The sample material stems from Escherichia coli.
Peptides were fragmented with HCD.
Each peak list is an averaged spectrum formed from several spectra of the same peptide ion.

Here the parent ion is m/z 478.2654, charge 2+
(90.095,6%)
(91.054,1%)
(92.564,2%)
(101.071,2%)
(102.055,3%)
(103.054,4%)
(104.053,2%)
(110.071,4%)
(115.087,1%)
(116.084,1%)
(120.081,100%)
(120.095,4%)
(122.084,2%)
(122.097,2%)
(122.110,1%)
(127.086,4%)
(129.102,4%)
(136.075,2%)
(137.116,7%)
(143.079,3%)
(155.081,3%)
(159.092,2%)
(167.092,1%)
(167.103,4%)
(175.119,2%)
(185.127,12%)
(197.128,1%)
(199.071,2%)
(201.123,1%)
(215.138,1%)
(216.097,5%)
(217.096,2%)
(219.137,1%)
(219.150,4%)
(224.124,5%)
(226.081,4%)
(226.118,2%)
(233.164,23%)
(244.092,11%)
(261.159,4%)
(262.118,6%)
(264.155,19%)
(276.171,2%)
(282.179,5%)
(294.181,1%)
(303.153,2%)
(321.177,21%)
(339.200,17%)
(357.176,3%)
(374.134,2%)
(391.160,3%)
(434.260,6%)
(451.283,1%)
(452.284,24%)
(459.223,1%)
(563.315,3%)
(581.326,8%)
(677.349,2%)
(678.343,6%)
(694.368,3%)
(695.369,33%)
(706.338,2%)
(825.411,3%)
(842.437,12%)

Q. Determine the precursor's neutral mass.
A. That works out to 954.516 Da: (m/z − 1.00728) × 2.

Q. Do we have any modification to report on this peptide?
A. Yes. To report: a heavy SILAC label on R8.

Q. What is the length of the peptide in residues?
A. 8 residues long.

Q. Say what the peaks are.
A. 185.127 y1, 282.179 y2, 339.200 y3, 452.284 y4, 581.326 y5, 695.369 y6, 842.437 y7, 261.159 b2, 563.315 y5-H2O, 678.343 y6-NH3, 825.411 y7-NH3, 233.164 a2, 127.086 internal-GP-CO, 155.081 internal-GP, 216.097 internal-NE-CO, 226.081 internal-NE-H2O, 244.092 internal-NE, 262.118 internal-FN, 357.176 internal-NEL, 391.160 internal-FNE, 102.055 immonium E, 120.081 immonium F

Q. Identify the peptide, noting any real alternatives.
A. LFNELGPR[Label:13C(6)15N(4)]
Probability correct: 99%

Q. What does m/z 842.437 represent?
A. The peak at m/z 842.437 is y7: the last 7 residues (FNELGPR), charge 1+.

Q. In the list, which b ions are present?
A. b2.